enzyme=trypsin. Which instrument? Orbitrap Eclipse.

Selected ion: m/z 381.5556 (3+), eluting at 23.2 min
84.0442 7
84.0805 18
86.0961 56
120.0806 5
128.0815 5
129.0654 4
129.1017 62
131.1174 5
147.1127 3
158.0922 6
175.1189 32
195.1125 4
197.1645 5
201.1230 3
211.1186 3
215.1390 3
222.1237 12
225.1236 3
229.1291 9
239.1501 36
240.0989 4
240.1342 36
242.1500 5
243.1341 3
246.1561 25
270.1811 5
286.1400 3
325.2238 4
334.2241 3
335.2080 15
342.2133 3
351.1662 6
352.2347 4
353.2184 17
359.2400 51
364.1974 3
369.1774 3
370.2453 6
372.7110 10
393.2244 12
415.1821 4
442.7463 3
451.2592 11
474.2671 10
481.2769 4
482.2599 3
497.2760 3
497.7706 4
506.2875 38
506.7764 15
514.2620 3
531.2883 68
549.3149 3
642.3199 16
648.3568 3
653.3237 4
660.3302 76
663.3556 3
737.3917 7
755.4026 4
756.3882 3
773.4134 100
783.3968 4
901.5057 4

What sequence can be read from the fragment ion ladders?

Precursor m/z 381.5556, charge 3+, neutral mass 1141.645 Da.

The y ions, taken from the C-terminus, build up from water plus a proton (19.018):
y1 175.1189: +156.1011 = R
y2 246.1561: +71.0372 = A
y3 359.2400: +113.0839 = L/I
y4 474.2671: +115.0271 = D
y5 531.2883: +57.0212 = G
y6 660.3302: +129.0419 = E
y7 773.4134: +113.0832 = L/I
y8 901.5057: +128.0923 = K
Whole peptide (MH+) minus the last y ion: 241.15 = a gap consistent with L/I + Q

b series (read from the N-terminus; start 1.007, a proton):
b2 242.1500: +241.1427 = a gap consistent with L/I + Q
b3 370.2453: +128.0953 = K

Reading, N- to C-terminus: (241.1427 Da)KLEGDLAR (unresolved stretches are given as masses). L = Leu or Ile.

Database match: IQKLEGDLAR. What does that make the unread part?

The gap of 241.1427 is IQ, calculated 241.143.
Calculated mass 1141.646 Da; observed 1141.645 Da.

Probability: 99%
Marked peaks: y7 = 773.4134, y6 = 660.3302, y5 = 531.2883, imm(L/I) = 86.0961, y3 = 359.2400, y9-H2O 2+ = 506.2875, y1 = 175.1189, y2 = 246.1561, imm(K-NH3) = 84.0805, b3-NH3 = 353.2184, y6-H2O = 642.3199, y9-NH3 2+ = 506.7764, y8 2+ = 451.2592, y4 = 474.2671, y2-NH3 = 229.1291, imm(E-H2O) = 84.0442, y1-NH3 = 158.0922, b3 = 370.2453, b2 = 242.1500, y8 = 901.5057, y7-H2O = 755.4026, internal LEGD = 415.1821, b3-H2O = 352.2347, b2-NH3 = 225.1236, y3-NH3 = 342.2133, internal LE = 243.1341, internal LE-CO = 215.1390, y7-NH3 = 756.3882, internal GDL = 286.1400, y5-NH3 = 514.2620, y8-NH3 2+ = 442.7463